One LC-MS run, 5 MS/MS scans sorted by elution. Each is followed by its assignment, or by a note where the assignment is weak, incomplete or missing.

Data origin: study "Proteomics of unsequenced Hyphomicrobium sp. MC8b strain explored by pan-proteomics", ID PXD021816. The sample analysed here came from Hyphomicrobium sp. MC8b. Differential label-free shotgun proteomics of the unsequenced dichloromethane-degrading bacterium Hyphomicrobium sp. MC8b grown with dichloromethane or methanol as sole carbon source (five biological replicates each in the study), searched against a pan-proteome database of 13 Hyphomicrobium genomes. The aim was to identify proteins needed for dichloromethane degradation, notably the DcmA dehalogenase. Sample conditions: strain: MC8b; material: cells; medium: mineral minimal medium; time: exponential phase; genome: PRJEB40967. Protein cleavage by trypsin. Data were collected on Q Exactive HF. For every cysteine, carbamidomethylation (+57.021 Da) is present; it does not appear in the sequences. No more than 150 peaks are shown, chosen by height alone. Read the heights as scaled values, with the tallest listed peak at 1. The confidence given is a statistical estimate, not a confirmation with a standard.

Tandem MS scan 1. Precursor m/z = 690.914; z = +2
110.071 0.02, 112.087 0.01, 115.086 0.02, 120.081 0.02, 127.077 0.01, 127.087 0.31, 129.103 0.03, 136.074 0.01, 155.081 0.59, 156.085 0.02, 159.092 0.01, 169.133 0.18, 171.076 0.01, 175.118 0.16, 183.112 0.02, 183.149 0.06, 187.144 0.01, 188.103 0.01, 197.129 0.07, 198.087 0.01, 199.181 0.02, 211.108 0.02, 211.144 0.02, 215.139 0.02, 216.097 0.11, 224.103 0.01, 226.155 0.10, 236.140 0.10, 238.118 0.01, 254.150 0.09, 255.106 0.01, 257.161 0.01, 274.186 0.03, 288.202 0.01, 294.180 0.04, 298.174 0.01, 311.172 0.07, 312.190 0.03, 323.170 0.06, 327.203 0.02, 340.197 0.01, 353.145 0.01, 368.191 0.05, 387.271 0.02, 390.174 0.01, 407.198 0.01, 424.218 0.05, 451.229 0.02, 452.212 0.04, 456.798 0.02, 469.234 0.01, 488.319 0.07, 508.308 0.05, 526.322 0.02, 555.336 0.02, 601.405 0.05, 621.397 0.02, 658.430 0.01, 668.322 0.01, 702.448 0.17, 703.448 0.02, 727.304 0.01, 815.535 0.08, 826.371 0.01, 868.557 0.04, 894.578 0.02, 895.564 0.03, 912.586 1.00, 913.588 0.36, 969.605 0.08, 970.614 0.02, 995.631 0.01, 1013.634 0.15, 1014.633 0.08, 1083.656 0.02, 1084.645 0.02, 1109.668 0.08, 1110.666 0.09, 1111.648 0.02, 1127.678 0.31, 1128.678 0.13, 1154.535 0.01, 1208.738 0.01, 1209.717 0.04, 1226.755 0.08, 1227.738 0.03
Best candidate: no confident match

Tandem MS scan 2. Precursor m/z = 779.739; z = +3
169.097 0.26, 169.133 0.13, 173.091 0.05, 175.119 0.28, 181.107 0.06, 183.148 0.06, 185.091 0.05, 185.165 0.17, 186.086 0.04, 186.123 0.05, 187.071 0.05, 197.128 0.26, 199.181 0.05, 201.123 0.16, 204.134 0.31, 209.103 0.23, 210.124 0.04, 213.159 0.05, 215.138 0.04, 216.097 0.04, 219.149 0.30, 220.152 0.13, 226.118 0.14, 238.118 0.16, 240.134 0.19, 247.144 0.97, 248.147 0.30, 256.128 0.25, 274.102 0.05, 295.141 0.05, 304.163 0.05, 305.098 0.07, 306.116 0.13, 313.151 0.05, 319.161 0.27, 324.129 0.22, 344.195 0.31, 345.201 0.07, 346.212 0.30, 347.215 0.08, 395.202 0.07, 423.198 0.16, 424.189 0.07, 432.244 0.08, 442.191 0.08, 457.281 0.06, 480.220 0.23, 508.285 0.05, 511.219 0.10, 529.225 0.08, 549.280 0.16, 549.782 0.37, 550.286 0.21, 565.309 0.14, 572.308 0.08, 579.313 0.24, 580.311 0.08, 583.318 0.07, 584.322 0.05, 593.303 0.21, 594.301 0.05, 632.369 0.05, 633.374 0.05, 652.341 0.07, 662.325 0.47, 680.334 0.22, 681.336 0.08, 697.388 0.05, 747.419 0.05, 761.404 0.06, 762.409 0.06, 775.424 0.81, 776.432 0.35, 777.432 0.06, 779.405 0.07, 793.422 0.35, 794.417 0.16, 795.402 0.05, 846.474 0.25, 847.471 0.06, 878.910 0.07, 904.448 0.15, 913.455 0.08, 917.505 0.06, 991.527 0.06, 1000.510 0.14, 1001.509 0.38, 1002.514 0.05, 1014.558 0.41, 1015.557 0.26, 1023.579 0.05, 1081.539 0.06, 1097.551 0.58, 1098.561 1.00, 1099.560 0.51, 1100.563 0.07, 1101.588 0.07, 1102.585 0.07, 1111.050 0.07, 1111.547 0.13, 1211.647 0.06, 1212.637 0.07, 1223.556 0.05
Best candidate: HADVGISLPGTGESPAAPVFIDGK isolated at M+2
Confidence: near certain, 99%
Other possibilities: n/a
Ions assigned:
181.107 → a2
186.123 → y2-H2O
204.134 → y2
209.103 → b2
216.097 → int. GTG
238.118 → int. PGT-H2O
240.134 → int. PAA
256.128 → int. PGT
274.102 → int. GES
306.116 → b3-H2O
313.151 → int. PGTG
319.161 → y3
324.129 → b3
344.195 → int. PVF
345.201 → int. PVF isotope
395.202 → a4
423.198 → b4
432.244 → y4
442.191 → int. PGTGE
457.281 → int. PVFI
480.220 → b5
529.225 → int. PGTGES
565.309 → a6
572.308 → int. PVFID
579.313 → y5
580.311 → y5 isotope
583.318 → int. PAAPVF
584.322 → int. PAAPVF isotope
593.303 → b6
594.301 → b6 isotope
652.341 → a7
662.325 → b7-H2O
680.334 → b7
681.336 → b7 isotope
793.422 → b8
846.474 → y8
847.471 → y8 isotope
917.505 → y9
1014.558 → y10
1015.557 → y10 isotope
1101.588 → y11
1102.585 → y11 isotope

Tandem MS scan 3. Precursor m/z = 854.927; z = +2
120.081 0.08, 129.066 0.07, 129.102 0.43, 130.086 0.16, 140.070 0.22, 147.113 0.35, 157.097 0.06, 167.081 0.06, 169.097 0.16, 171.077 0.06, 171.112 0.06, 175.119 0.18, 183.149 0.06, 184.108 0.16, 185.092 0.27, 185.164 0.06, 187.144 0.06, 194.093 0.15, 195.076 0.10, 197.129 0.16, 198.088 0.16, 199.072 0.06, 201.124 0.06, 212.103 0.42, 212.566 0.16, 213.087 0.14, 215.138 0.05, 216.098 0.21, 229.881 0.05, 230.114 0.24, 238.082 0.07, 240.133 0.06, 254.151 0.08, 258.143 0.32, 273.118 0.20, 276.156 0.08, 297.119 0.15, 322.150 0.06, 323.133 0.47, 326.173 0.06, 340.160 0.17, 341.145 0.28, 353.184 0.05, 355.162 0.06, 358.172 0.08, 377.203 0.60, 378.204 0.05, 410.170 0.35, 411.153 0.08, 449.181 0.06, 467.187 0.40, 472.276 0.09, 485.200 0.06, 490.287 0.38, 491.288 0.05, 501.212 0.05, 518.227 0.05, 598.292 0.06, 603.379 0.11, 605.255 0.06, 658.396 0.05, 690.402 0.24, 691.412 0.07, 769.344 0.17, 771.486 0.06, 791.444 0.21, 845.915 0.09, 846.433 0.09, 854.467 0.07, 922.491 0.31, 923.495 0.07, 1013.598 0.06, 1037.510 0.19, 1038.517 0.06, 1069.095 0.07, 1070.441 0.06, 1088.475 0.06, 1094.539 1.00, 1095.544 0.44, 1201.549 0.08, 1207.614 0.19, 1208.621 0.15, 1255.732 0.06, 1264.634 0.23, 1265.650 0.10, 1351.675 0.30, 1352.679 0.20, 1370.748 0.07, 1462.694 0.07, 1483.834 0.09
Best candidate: no peptide assigned

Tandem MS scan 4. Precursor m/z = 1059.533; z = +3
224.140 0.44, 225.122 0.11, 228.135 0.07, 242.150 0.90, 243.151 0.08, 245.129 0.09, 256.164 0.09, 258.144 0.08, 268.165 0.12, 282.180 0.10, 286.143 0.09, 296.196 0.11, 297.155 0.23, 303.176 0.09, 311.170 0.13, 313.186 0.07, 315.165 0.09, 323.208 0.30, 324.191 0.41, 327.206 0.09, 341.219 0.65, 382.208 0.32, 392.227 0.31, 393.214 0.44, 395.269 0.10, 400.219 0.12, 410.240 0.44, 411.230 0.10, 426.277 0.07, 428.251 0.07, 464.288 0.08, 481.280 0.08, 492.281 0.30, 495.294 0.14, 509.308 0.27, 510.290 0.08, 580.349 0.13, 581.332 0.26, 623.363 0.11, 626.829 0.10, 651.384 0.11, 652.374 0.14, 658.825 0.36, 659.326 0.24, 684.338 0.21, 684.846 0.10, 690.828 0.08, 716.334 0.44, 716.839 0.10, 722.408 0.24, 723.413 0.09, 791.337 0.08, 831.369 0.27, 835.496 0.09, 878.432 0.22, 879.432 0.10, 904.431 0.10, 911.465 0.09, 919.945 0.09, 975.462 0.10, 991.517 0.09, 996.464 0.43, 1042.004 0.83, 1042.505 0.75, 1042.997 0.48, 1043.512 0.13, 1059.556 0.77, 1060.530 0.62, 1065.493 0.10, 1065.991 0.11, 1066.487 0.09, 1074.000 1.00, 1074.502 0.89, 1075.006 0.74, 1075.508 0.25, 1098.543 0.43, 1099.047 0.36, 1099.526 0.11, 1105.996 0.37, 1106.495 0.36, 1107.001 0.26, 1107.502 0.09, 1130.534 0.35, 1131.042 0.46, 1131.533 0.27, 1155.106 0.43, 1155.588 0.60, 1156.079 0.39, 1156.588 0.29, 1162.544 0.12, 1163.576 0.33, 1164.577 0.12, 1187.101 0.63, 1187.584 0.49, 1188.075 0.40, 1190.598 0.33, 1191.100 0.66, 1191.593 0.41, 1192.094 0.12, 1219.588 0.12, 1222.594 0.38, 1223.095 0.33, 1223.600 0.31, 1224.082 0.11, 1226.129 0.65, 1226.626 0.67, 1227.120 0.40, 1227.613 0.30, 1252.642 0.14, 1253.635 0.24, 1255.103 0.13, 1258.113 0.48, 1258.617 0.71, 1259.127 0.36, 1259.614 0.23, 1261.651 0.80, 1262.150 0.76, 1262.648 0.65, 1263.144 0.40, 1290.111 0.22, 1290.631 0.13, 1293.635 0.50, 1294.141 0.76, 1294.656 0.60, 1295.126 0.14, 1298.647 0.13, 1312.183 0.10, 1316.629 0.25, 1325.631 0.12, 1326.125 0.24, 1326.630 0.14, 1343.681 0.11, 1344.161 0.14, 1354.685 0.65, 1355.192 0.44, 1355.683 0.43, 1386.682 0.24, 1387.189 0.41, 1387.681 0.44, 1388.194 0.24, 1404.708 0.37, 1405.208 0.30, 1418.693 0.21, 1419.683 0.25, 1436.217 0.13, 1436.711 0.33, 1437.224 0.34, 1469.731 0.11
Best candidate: QLVSVAAALIPFLENDDANRALM[+31.9898]GSNMQR
Confidence: long shot, 20%
Other possibilities: QLVSVAAALIPFLENDDANRALMGSNM[+31.9898]QR (long shot, 15%); something else (likely, 65%)
Ions assigned (top candidate):
224.140 → b2-H2O
225.122 → b2-NH3
242.150 → b2
243.151 → b2 isotope
256.164 → int. AAL
258.144 → int. SVA
303.176 → y2
313.186 → int. VAAA
323.208 → b3-H2O
324.191 → b3-NH3
341.219 → b3
410.240 → b4-H2O
411.230 → b4-NH3
428.251 → b4
509.308 → b5-H2O
510.290 → b5-NH3
580.349 → b6-H2O
581.332 → b6-NH3
651.384 → b7-H2O
652.374 → b7-NH3
690.828 → y12^2+
722.408 → b8-H2O
723.413 → b8-H2O isotope
835.496 → b9-H2O
1105.996 → y19^2+
1106.495 → y19^2+ isotope
1107.001 → y19^2+ 2nd isotope
1107.502 → y19^2+ 3rd isotope
1162.544 → y20^2+
1290.111 → y23^2+
1316.629 → y24-H2O^2+
1325.631 → y24^2+
1326.125 → y24^2+ isotope
1326.630 → y24^2+ 2nd isotope
1418.693 → y26^2+

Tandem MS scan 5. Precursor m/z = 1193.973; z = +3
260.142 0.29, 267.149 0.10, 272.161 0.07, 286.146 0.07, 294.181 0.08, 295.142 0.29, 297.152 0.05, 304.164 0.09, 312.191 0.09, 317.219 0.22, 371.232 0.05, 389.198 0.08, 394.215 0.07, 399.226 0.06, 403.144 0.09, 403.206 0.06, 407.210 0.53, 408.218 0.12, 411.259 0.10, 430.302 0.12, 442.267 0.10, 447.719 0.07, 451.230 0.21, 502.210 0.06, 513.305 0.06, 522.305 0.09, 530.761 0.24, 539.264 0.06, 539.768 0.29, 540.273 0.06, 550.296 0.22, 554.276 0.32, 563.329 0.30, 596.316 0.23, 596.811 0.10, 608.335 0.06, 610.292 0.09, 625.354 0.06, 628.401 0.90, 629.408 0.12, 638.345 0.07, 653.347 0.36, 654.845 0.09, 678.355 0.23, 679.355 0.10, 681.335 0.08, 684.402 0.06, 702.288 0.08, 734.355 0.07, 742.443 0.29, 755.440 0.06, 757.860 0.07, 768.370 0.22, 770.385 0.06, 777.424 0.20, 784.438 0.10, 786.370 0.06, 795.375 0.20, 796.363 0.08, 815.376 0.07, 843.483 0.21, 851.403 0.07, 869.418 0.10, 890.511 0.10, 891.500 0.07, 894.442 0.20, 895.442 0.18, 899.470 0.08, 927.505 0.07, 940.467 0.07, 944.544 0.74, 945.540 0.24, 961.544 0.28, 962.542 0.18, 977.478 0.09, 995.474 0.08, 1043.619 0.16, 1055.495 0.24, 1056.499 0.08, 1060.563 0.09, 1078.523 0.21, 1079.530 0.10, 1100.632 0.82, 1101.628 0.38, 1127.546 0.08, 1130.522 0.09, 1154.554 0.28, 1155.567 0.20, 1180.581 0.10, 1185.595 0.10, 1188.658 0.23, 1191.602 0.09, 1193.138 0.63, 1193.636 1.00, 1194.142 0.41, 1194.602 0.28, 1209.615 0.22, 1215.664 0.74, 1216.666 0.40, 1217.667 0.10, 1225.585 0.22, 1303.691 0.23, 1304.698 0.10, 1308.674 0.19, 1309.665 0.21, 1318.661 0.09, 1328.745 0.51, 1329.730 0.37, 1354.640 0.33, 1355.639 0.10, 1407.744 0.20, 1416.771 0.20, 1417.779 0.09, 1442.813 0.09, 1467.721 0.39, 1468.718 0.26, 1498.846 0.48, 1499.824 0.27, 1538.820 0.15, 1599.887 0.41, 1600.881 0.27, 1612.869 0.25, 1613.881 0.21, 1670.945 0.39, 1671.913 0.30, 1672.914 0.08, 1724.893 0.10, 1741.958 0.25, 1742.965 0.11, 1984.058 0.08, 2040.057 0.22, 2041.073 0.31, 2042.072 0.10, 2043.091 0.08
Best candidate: MKFFVDTADVAEIKELAATGLLDGVTTNPTLVAK isolated at M+1
Confidence: near certain, 99%
Other possibilities: n/a
Ions assigned:
260.142 → b2
267.149 → int. FF-CO
272.161 → int. TGL
294.181 → int. PTL-H2O
295.142 → int. FF
312.191 → int. PTL
317.219 → y3
389.198 → b3-H2O
394.215 → int. FFV
399.226 → int. GLLD
403.144 → int. DTAD
407.210 → b3
408.218 → b3 isotope
411.259 → int. PTLV
430.302 → y4
442.267 → int. AEIK
513.305 → y10-H2O^2+
522.305 → y10^2+
554.276 → b4
608.335 → y12^2+
625.354 → a5
628.401 → y6
629.408 → y6 isotope
653.347 → b5
734.355 → b13^2+
742.443 → y7
768.370 → b6
843.483 → y8
851.403 → b7-H2O
869.418 → b7
927.505 → y9-NH3
940.467 → b8
944.544 → y9
945.540 → y9 isotope
1043.619 → y10
1055.495 → b9
1056.499 → b9 isotope
1100.632 → y11
1101.628 → y11 isotope
1154.554 → b10
1193.636 → precursor^3+
1215.664 → y12
1216.666 → y12 isotope
1217.667 → y12 2nd isotope
1225.585 → b11
1309.665 → b25-NH3^2+
1328.745 → y13
1354.640 → b12
1355.639 → b12 isotope
1467.721 → b13
1468.718 → b13 isotope
1498.846 → y15
1599.887 → y16
1600.881 → y16 isotope
1670.945 → y17
1741.958 → y18
1742.965 → y18 isotope
1984.058 → y20